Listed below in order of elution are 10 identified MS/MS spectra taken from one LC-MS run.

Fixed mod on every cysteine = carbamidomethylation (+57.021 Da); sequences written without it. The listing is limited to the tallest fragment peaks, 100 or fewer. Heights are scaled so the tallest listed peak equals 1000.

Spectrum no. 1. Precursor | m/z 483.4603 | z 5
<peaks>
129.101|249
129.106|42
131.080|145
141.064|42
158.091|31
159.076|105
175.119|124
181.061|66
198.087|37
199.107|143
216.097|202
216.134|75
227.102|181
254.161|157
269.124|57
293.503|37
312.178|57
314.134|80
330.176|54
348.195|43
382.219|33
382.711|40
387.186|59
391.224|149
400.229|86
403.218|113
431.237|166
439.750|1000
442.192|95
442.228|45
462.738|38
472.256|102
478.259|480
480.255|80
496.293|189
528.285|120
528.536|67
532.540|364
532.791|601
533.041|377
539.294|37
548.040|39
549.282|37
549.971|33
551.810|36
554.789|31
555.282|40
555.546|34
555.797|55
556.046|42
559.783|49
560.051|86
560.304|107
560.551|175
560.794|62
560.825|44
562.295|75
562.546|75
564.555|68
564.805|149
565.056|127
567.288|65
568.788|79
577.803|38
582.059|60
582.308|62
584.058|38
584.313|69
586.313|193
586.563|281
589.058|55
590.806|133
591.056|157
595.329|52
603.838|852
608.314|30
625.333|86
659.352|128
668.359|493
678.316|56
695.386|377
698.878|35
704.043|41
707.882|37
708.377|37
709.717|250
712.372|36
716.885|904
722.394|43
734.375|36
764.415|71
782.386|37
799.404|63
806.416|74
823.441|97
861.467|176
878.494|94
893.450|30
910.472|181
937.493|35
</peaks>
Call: ASQPRPESKPESQIPPQRPQR
Assignment confidence: 0.99
Elemental formula: C102H169N35O33
Explained intensity: 57%
Cleavages seen: 12 of 20
Protein match: Ras GTPase-activating protein-binding protein 1 (G3BP1, Q13283)
Peak labels: [(175.12, "y1"), (400.23, "y3"), (391.22, "y6^2"), (878.49, "y7"), (439.75, "y7^2"), (293.50, "y7^3"), (496.29, "y8^2"), (603.84, "y10^2"), (668.36, "y11^2"), (716.89, "y12^2"), (478.26, "y12^3"), (549.97, "y14^3"), (937.49, "y16^2"), (625.33, "y16^3"), (709.72, "y18^3"), (159.08, "b2"), (158.09, "y1-NH3"), (382.22, "y3-H2O"), (764.42, "y6-NH3"), (382.71, "y6-NH3^2"), (861.47, "y7-NH3"), (431.24, "y7-NH3^2"), (551.81, "y9-NH3^2"), (595.33, "y10-NH3^2"), (659.35, "y11-H2O^2"), (707.88, "y12-H2O^2"), (708.38, "y12-NH3^2"), (141.06, "b2-H2O"), (269.12, "b3-H2O"), (131.08, "a2"), (198.09, "internal-SQ-H2O"), (199.11, "internal-PE-CO"), (216.10, "internal-SQ"), (216.13, "internal-SK"), (227.10, "internal-PE"), (254.16, "internal-PR"), (314.13, "internal-PES"), (442.19, "internal-PESQ"), (442.23, "internal-PESK"), (480.26, "internal-PRPE"), (567.29, "internal-PRPES"), (695.39, "internal-PRPESK")]

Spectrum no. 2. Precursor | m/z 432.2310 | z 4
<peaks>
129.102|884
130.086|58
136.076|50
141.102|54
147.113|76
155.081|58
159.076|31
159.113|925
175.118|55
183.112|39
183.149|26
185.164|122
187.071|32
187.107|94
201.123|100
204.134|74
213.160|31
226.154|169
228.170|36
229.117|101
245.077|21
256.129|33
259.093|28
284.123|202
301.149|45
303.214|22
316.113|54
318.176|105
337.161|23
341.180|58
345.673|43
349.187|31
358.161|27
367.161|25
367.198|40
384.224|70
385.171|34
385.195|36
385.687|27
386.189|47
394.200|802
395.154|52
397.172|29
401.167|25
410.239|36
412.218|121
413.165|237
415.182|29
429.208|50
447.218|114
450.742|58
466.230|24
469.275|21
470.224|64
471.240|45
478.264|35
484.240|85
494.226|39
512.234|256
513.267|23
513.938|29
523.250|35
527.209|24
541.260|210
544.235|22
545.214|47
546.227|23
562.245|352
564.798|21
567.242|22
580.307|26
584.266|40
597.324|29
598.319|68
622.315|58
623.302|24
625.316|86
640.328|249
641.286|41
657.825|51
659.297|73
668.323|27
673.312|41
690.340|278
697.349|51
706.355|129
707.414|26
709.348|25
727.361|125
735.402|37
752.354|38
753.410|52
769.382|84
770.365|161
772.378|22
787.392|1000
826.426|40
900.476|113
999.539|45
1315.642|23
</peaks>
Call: SVKPGEEVIPKDENGK
Assignment confidence: 0.99
Elemental formula: C74H124N20O27
Explained intensity: 81%
Cleavages seen: 14 of 15
Peak labels: [(147.11, "y1"), (204.13, "y2"), (318.18, "y3"), (447.22, "y4"), (562.25, "y5"), (690.34, "y6"), (345.67, "y6^2"), (787.39, "y7"), (394.20, "y7^2"), (900.48, "y8"), (450.74, "y8^2"), (999.54, "y9"), (564.80, "y10^2"), (657.83, "y12^2"), (706.36, "y13^2"), (471.24, "y13^3"), (513.94, "y14^3"), (187.11, "b2"), (469.28, "b5"), (598.32, "b6"), (727.36, "b7"), (826.43, "b8"), (129.10, "y1-H2O"), (130.09, "y1-NH3"), (301.15, "y3-NH3"), (429.21, "y4-H2O"), (544.24, "y5-H2O"), (545.21, "y5-NH3"), (673.31, "y6-NH3"), (337.16, "y6-NH3^2"), (769.38, "y7-H2O"), (770.37, "y7-NH3"), (385.20, "y7-H2O^2"), (385.69, "y7-NH3^2"), (697.35, "y13-H2O^2"), (580.31, "b6-H2O"), (709.35, "b7-H2O"), (159.11, "a2"), (155.08, "internal-PG"), (159.08, "internal-GE-CO"), (185.16, "internal-VI-CO"), (187.07, "internal-GE"), (201.12, "internal-EV-CO"), (213.16, "internal-VI"), (226.15, "internal-KP"), (228.17, "internal-VK"), (229.12, "internal-EV"), (245.08, "internal-DE"), (259.09, "internal-EE"), (284.12, "internal-PGE"), (316.11, "internal-GEE"), (341.18, "internal-PKD"), (358.16, "internal-EEV"), (412.22, "internal-KPGE"), (413.17, "internal-PGEE"), (415.18, "internal-GEEV"), (470.22, "internal-PKDE"), (512.23, "internal-PGEEV"), (584.27, "internal-PKDEN"), (625.32, "internal-PGEEVI"), (641.29, "internal-PKDENG")]

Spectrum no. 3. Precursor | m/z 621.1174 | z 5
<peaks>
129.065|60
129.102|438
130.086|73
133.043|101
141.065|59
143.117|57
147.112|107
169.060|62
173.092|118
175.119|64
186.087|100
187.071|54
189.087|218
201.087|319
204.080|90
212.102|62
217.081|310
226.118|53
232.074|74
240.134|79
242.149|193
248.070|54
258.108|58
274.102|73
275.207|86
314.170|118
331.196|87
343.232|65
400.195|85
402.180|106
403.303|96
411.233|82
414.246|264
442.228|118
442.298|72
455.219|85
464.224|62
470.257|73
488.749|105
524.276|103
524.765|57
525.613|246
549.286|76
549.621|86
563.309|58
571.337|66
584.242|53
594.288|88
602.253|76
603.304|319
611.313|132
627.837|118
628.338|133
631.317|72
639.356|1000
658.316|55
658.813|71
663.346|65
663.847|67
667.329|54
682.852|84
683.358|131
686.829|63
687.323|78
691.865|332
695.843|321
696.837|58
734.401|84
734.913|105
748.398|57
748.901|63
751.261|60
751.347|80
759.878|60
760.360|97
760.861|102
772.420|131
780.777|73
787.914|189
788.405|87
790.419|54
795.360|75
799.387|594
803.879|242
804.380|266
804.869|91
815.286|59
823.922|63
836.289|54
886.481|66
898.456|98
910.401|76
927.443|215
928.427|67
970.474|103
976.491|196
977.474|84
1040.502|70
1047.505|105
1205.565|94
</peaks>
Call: KLTVENSPKQEAGISEGQGTAGEEEEKKK
Assignment confidence: 0.99
Elemental formula: C129H217N37O51
Explained intensity: 42%
Cleavages seen: 20 of 28
Protein match: Density-regulated protein (DENR, O43583)
Peak labels: [(147.11, "y1"), (275.21, "y2"), (403.30, "y3"), (331.20, "y5^2"), (790.42, "y6"), (976.49, "y8"), (488.75, "y8^2"), (524.28, "y9^2"), (603.30, "y11^2"), (667.33, "y12^2"), (695.84, "y13^2"), (464.22, "y13^3"), (760.36, "y14^2"), (803.88, "y15^2"), (343.23, "b3"), (442.30, "b4"), (571.34, "b5"), (772.42, "b7"), (563.31, "b10^2"), (627.84, "b11^2"), (663.35, "b12^2"), (691.87, "b13^2"), (748.40, "b14^2"), (129.10, "y1-H2O"), (130.09, "y1-NH3"), (594.29, "y11-H2O^2"), (658.32, "y12-H2O^2"), (658.81, "y12-NH3^2"), (686.83, "y13-H2O^2"), (687.32, "y13-NH3^2"), (751.35, "y14-H2O^2"), (795.36, "y15-NH3^2"), (682.85, "b13-H2O^2"), (683.36, "b13-NH3^2"), (242.15, "internal-AGI"), (258.11, "internal-EAG"), (274.10, "internal-SEG"), (611.31, "internal-PKQEAG"), (628.34, "b11^2 isotope"), (663.85, "b12^2 isotope"), (748.90, "b14^2 isotope"), (760.86, "y14^2 isotope"), (804.38, "y15^2 isotope")]
Probably co-isolated: AELQCPQPAAR (2+, m/z 620.81): y1 175.12, b2 201.09, b3 314.17, y4 414.25, b4 442.23, y6 639.36, y7 799.39, y8 927.44

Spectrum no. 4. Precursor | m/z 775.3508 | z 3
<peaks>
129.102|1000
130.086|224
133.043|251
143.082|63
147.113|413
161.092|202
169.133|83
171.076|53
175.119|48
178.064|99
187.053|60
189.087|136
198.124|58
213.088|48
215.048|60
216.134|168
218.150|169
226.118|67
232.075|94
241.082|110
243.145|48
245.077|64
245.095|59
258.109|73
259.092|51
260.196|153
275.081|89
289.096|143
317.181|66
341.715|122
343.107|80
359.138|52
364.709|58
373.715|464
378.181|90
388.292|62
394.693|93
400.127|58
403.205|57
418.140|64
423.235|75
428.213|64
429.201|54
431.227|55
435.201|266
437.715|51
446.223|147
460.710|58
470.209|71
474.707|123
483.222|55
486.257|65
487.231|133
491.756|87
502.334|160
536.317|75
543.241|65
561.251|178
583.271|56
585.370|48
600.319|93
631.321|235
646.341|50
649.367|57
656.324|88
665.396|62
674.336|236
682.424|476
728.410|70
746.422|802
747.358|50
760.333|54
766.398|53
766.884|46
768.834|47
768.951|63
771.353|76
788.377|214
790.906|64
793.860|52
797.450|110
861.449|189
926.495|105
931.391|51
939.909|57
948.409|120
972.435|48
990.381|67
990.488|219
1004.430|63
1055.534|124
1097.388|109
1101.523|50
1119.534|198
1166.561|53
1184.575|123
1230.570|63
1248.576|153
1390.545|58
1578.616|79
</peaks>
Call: TSKEDLNCQEEEDPM[+15.9949]NKLK
Assignment confidence: 0.99
Elemental formula: C93H154N26O39S2
Explained intensity: 76%
Cleavages seen: 17 of 18
Protein match: Eukaryotic translation initiation factor 3 subunit G (EIF3G, O75821)
Peak labels: [(147.11, "y1"), (260.20, "y2"), (388.29, "y3"), (502.33, "y4"), (649.37, "y5"), (746.42, "y6"), (373.72, "y6^2"), (861.45, "y7"), (431.23, "y7^2"), (990.49, "y8"), (1119.53, "y9"), (1248.58, "y10"), (768.83, "y12^2"), (939.91, "y15^2"), (1004.43, "y16^2"), (189.09, "b2"), (317.18, "b3"), (446.22, "b4"), (561.25, "b5"), (674.34, "b6"), (788.38, "b7"), (394.69, "b7^2"), (948.41, "b8"), (474.71, "b8^2"), (1578.62, "b13"), (129.10, "y1-H2O"), (130.09, "y1-NH3"), (585.37, "y5-CH4SO"), (682.42, "y6-CH4SO"), (341.72, "y6-CH4SO^2"), (797.45, "y7-CH4SO"), (926.50, "y8-CH4SO"), (487.23, "y8-NH3^2"), (1055.53, "y9-CH4SO"), (1101.52, "y9-H2O"), (1184.58, "y10-CH4SO"), (1230.57, "y10-H2O"), (972.44, "y16-CH4SO^2"), (171.08, "b2-H2O"), (428.21, "b4-H2O"), (429.20, "b4-NH3"), (543.24, "b5-H2O"), (656.32, "b6-H2O"), (771.35, "b7-NH3"), (161.09, "a2"), (646.34, "a6"), (198.12, "internal-SK-H2O"), (213.09, "internal-DP"), (216.13, "internal-SK"), (241.08, "internal-EE-H2O"), (243.15, "internal-NK"), (245.08, "internal-ED"), (245.10, "internal-PM[+15.9949]"), (258.11, "internal-QE"), (259.09, "internal-EE"), (275.08, "internal-NC"), (289.10, "internal-CQ"), (359.14, "internal-PM[+15.9949]N"), (400.13, "internal-CQE-H2O"), (418.14, "internal-CQE"), (486.26, "internal-KEDL"), (600.32, "internal-PM[+15.9949]NKL"), (133.04, "imm(C(cam))")]

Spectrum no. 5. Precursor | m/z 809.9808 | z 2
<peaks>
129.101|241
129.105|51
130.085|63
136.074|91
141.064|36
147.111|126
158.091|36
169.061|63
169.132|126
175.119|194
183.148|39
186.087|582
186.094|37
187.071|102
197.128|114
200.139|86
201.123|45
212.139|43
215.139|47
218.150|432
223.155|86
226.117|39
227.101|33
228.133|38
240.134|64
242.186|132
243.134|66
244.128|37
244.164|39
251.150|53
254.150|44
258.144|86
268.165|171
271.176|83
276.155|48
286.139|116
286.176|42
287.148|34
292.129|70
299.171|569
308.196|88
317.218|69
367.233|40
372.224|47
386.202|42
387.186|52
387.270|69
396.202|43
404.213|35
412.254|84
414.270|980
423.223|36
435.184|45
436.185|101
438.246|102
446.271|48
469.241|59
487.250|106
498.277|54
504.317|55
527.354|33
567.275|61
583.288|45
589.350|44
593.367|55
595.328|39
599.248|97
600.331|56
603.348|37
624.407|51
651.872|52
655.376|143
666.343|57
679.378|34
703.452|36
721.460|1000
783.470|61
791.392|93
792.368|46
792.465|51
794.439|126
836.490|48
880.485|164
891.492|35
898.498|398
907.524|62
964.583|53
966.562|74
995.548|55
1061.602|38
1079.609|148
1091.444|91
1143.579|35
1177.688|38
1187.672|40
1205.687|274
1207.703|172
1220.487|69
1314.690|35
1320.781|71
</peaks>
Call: ANILKDKDPPIPVAK
Assignment confidence: 0.99
Elemental formula: C74H127N19O21
Explained intensity: 69%
Cleavages seen: 13 of 14
Protein match: Protein disulfide-isomerase A4 (PDIA4, P13667)
Peak labels: [(147.11, "y1"), (218.15, "y2"), (317.22, "y3"), (414.27, "y4"), (527.35, "y5"), (624.41, "y6"), (721.46, "y7"), (836.49, "y8"), (964.58, "y9"), (1079.61, "y10"), (1207.70, "y11"), (1320.78, "y12"), (186.09, "b2"), (299.17, "b3"), (412.25, "b4"), (655.38, "b6"), (783.47, "b7"), (898.50, "b8"), (995.55, "b9"), (498.28, "b9^2"), (1205.69, "b11"), (603.35, "b11^2"), (651.87, "b12^2"), (129.10, "y1-H2O"), (130.09, "y1-NH3"), (200.14, "y2-H2O"), (201.12, "y2-NH3"), (1061.60, "y10-H2O"), (169.06, "b2-NH3"), (880.49, "b8-H2O"), (1187.67, "b11-H2O"), (158.09, "a2"), (271.18, "a3"), (1177.69, "a11"), (169.13, "internal-PV-CO"), (197.13, "internal-PV"), (228.13, "internal-NI"), (242.19, "internal-LK"), (244.13, "internal-KD"), (268.17, "internal-PVA"), (308.20, "internal-PPI"), (372.22, "internal-KDK"), (423.22, "internal-DPPI"), (487.25, "internal-KDKD"), (504.32, "internal-PPIPV")]

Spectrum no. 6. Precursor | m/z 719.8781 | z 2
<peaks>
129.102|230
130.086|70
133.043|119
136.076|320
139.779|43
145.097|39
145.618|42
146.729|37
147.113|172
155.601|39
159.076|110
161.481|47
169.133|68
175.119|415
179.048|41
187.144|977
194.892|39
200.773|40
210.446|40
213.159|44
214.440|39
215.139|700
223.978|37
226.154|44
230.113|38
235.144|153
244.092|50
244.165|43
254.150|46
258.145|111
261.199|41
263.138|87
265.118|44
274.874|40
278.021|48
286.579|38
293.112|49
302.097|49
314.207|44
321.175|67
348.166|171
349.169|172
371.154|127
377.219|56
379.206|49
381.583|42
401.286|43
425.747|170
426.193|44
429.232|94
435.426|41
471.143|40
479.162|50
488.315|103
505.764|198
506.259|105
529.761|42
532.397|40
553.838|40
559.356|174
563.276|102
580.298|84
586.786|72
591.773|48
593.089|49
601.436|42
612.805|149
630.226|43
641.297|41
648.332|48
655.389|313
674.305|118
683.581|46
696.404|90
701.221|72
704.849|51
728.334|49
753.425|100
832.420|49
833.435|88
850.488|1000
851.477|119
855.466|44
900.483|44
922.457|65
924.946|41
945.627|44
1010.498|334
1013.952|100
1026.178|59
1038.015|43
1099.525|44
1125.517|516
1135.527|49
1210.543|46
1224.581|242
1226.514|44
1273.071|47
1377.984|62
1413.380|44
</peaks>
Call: TLVDCPGHASLIR
Assignment confidence: 0.99
Elemental formula: C61H103N19O19S
Explained intensity: 41%
Cleavages seen: 10 of 12
Protein match: Selenocysteine-specific elongation factor (EEFSEC, P57772)
Peak labels: [(175.12, "y1"), (401.29, "y3"), (488.32, "y4"), (559.36, "y5"), (696.40, "y6"), (753.43, "y7"), (377.22, "y7^2"), (850.49, "y8"), (425.75, "y8^2"), (505.76, "y9^2"), (563.28, "y10^2"), (612.81, "y11^2"), (215.14, "b2"), (314.21, "b3"), (429.23, "b4"), (187.14, "a2"), (133.04, "imm(C(cam))")]

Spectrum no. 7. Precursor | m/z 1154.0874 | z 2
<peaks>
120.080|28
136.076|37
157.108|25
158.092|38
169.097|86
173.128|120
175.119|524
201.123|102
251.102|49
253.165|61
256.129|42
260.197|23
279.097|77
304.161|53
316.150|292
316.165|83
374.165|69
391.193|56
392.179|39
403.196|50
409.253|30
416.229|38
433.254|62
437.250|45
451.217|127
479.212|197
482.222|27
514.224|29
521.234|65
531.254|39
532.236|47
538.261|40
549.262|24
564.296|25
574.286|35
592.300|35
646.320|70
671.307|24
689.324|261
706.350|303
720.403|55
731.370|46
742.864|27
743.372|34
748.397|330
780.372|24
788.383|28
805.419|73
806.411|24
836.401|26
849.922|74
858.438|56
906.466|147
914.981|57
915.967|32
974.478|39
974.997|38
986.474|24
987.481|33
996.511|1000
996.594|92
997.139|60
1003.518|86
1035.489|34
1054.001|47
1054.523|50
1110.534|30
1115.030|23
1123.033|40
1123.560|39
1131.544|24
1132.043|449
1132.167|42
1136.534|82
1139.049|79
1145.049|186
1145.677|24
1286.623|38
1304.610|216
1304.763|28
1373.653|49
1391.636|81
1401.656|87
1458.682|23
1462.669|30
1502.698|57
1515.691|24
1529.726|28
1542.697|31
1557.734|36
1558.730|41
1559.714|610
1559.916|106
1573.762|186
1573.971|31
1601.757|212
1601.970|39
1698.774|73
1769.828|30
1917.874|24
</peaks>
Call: TVDYIRPASPATETVPAFSER
Assignment confidence: 0.99
Elemental formula: C102H159N27O34
Explained intensity: 54%
Cleavages seen: 13 of 20
Protein match: Staphylococcal nuclease domain-containing protein 1 (SND1, Q7KZF4)
Peak labels: [(175.12, "y1"), (304.16, "y2"), (391.19, "y3"), (538.26, "y4"), (706.35, "y6"), (805.42, "y7"), (906.47, "y8"), (858.44, "y16^2"), (914.98, "y17^2"), (996.51, "y18^2"), (201.12, "b2"), (316.15, "b3"), (479.21, "b4"), (592.30, "b5"), (748.40, "b6"), (1003.52, "b9"), (157.11, "y1-H2O"), (158.09, "y1-NH3"), (374.17, "y3-NH3"), (521.23, "y4-NH3"), (689.32, "y6-NH3"), (574.29, "b5-H2O"), (731.37, "b6-NH3"), (742.86, "b14-H2O^2"), (173.13, "a2"), (451.22, "a4"), (720.40, "a6"), (169.10, "internal-PA"), (251.10, "internal-DY-CO"), (256.13, "internal-PAS"), (279.10, "internal-DY"), (316.17, "internal-PAF"), (392.18, "internal-DYI"), (403.20, "internal-PAFS"), (433.25, "internal-YIR"), (532.24, "internal-PAFSE"), (120.08, "imm(F)"), (136.08, "imm(Y)"), (743.37, "b14-H2O^2 isotope")]

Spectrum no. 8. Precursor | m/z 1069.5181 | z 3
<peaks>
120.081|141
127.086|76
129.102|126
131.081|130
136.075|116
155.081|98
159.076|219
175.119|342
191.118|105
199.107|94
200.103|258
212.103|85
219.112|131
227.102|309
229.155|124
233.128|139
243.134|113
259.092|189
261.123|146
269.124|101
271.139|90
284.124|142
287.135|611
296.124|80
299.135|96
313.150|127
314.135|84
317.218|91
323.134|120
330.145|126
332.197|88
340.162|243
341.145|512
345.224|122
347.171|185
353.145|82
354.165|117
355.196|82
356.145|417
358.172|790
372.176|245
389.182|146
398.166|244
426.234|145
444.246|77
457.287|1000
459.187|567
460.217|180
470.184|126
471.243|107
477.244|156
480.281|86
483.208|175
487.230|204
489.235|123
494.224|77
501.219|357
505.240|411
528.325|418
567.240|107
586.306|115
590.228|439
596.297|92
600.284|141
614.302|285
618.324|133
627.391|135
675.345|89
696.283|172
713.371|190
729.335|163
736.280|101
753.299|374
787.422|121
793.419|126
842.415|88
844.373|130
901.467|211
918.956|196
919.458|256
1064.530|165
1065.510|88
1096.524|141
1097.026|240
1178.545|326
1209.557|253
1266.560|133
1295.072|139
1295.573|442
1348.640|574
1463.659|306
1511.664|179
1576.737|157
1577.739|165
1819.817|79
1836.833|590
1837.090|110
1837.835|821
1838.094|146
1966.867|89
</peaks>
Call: SAQAFLGPENPEEPYLDGINYNCVAPGKR
Assignment confidence: 0.99
Elemental formula: C141H212N38O46S
Explained intensity: 43%
Cleavages seen: 15 of 28
Protein match: Structural maintenance of chromosomes protein 1A (SMC1A, Q14683)
Peak labels: [(175.12, "y1"), (457.29, "y4"), (528.33, "y5"), (627.39, "y6"), (787.42, "y7"), (901.47, "y8"), (1064.53, "y9"), (918.96, "y16^2"), (1096.52, "y19^2"), (159.08, "b2"), (287.14, "b3"), (358.17, "b4"), (505.24, "b5"), (618.32, "b6"), (675.35, "b7"), (1209.56, "y21-NH3^2"), (269.12, "b3-H2O"), (340.16, "b4-H2O"), (341.15, "b4-NH3"), (487.23, "b5-H2O"), (131.08, "a2"), (477.24, "a5"), (271.14, "internal-AQA"), (284.12, "internal-GPE"), (332.20, "internal-AFL"), (347.17, "internal-QAF"), (356.15, "internal-PEE"), (398.17, "internal-GPEN"), (489.24, "internal-PYLD"), (567.24, "internal-PENPE"), (696.28, "internal-PENPEE"), (120.08, "imm(F)"), (136.08, "imm(Y)"), (919.46, "y16^2 isotope"), (1097.03, "y19^2 isotope")]

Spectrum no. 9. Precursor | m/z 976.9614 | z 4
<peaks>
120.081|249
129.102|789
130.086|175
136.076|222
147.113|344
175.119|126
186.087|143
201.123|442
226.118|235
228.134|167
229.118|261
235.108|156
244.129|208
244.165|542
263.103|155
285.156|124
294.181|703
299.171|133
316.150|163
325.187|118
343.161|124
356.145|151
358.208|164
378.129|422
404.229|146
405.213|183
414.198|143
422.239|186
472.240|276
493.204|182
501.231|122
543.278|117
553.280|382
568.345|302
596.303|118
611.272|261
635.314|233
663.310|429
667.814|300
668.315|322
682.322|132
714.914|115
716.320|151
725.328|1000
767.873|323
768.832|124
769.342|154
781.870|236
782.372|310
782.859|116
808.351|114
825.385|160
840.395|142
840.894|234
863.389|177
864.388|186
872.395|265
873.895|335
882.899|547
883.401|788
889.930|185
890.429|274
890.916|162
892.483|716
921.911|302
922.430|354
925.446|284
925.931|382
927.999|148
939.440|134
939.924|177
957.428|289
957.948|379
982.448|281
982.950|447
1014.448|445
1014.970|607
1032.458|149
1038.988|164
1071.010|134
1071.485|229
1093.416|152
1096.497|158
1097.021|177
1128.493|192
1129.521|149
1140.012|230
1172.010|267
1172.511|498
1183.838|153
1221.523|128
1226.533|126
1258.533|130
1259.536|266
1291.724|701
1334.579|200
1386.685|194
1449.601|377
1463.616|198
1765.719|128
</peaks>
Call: LDKDALRDEYDDLSDLNAVQM[+15.9949]ESVREWEMQFK
Assignment confidence: 0.99
Elemental formula: C167H258N44O60S2
Explained intensity: 40%
Cleavages seen: 15 of 31
Protein match: Membrane-associated progesterone receptor component 2 (PGRMC2, O15173)
Peak labels: [(147.11, "y1"), (294.18, "y2"), (422.24, "y3"), (553.28, "y4"), (682.32, "y5"), (872.40, "y13^2"), (1071.01, "y17^2"), (229.12, "b2"), (472.24, "b4"), (543.28, "b5"), (667.81, "b11^2"), (725.33, "b12^2"), (781.87, "b13^2"), (825.39, "b14^2"), (882.90, "b15^2"), (939.44, "b16^2"), (129.10, "y1-H2O"), (130.09, "y1-NH3"), (404.23, "y3-H2O"), (405.21, "y3-NH3"), (840.40, "y13-CH4SO^2"), (863.39, "y13-H2O^2"), (716.32, "b12-H2O^2"), (873.90, "b15-H2O^2"), (201.12, "a2"), (285.16, "internal-NAV"), (299.17, "internal-LNA"), (316.15, "internal-DLS"), (343.16, "internal-DLN"), (414.20, "internal-DLNA"), (120.08, "imm(F)"), (136.08, "imm(Y)"), (668.32, "b11^2 isotope"), (782.37, "b13^2 isotope"), (840.89, "y13-CH4SO^2 isotope"), (883.40, "b15^2 isotope")]

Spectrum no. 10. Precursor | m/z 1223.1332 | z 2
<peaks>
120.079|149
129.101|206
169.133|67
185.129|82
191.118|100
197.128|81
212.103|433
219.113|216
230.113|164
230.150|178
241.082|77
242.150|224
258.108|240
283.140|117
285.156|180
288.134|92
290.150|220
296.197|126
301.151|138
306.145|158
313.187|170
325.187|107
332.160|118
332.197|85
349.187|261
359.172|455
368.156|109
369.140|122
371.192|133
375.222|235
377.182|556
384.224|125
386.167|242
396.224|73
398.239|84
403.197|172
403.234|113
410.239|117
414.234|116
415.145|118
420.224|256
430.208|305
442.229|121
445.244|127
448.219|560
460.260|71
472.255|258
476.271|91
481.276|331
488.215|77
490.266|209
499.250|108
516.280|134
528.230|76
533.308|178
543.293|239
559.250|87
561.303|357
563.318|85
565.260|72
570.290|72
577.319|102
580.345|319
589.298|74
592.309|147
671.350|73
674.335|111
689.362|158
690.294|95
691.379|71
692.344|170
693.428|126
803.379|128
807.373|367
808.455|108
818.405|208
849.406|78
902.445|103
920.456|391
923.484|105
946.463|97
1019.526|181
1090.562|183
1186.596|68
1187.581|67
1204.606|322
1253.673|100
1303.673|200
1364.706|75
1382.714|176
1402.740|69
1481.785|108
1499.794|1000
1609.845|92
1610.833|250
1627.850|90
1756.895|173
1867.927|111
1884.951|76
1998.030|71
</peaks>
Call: ASAFALQEQPVVNAVIDDTTKEV
Assignment confidence: 0.99
Elemental formula: C107H173N27O38
Explained intensity: 78%
Cleavages seen: 18 of 22
Protein match: Dihydrolipoyllysine-residue succinyltransferase component of 2-oxoglutarate dehydrogenase complex, mitochondrial (DLST, P36957)
Peak labels: [(375.22, "y3"), (476.27, "y4"), (577.32, "y5"), (692.34, "y6"), (807.37, "y7"), (920.46, "y8"), (1019.53, "y9"), (1090.56, "y10"), (1204.61, "y11"), (1303.67, "y12"), (1402.74, "y13"), (1499.79, "y14"), (1627.85, "y15"), (1756.90, "y16"), (1884.95, "y17"), (1998.03, "y18"), (230.11, "b3"), (377.18, "b4"), (448.22, "b5"), (561.30, "b6"), (689.36, "b7"), (818.41, "b8"), (946.46, "b9"), (674.34, "y6-H2O"), (902.45, "y8-H2O"), (1186.60, "y11-H2O"), (1187.58, "y11-NH3"), (1481.79, "y14-H2O"), (1609.85, "y15-H2O"), (1610.83, "y15-NH3"), (1867.93, "y17-NH3"), (212.10, "b3-H2O"), (359.17, "b4-H2O"), (430.21, "b5-H2O"), (543.29, "b6-H2O"), (671.35, "b7-H2O"), (349.19, "a4"), (420.22, "a5"), (533.31, "a6"), (169.13, "internal-PV-CO"), (185.13, "internal-AL"), (191.12, "internal-AF-CO"), (197.13, "internal-PV"), (219.11, "internal-AF"), (230.15, "internal-TK"), (242.15, "internal-LQ"), (258.11, "internal-QE"), (285.16, "internal-VNA"), (288.13, "internal-SAF-H2O"), (290.15, "internal-AFA"), (296.20, "internal-PVV"), (306.15, "internal-SAF"), (313.19, "internal-ALQ"), (325.19, "internal-QPV"), (332.20, "internal-FAL"), (368.16, "internal-QEQ-H2O"), (371.19, "internal-LQE"), (384.22, "internal-VVNA"), (386.17, "internal-QEQ"), (398.24, "internal-NAVI"), (403.23, "internal-AFAL"), (410.24, "internal-PVVN"), (442.23, "internal-ALQE"), (481.28, "internal-PVVNA"), (499.25, "internal-LQEQ"), (580.35, "internal-PVVNAV"), (120.08, "imm(F)")]

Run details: Sample source (organism): Homo sapiens. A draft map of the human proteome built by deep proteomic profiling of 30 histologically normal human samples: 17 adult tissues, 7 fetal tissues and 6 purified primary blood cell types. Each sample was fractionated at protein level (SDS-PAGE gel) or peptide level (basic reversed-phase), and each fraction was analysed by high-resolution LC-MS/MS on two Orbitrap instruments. Experimental condition: clinical group: histologically normal; time: fetal; material: liver; extract: basic reversed-phase peptide fractionation; method: basic reversed-phase fractionation, LTQ Orbitrap Elite; fraction: 06. The data were collected using HCD fragmentation.